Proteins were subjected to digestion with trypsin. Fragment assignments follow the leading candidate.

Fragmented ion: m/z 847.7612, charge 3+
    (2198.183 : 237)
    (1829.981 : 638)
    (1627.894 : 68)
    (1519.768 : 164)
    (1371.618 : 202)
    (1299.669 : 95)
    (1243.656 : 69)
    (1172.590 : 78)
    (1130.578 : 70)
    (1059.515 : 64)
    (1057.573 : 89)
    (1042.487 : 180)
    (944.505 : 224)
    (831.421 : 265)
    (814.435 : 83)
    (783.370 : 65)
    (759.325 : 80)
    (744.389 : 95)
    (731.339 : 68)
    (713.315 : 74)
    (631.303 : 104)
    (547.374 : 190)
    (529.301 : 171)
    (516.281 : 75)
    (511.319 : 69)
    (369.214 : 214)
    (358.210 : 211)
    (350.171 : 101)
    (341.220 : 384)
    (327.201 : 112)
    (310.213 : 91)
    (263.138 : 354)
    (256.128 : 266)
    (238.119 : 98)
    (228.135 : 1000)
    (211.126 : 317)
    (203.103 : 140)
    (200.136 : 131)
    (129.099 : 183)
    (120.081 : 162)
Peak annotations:
m/z 358.21: y3
m/z 516.28: y5
m/z 631.30: y6
m/z 744.39: y7
m/z 831.42: y8
m/z 944.51: y9
m/z 1057.57: y10
m/z 529.30: y10^2+
m/z 1042.49: b10
m/z 1371.62: b13
m/z 238.12: internal-GTP-18
m/z 256.13: internal-GTP
Candidate sequences:
* AN[+0.9840]VDVTNQQAVDDLLLSLDGTPNK - 45%
* ANVDVTN[+0.9840]QQAVDDLLLSLDGTPNK - 30%
* ANVDVTNQ[+0.9840]QAVDDLLLSLDGTPNK - 5%
Observed mass: 2540.262 Da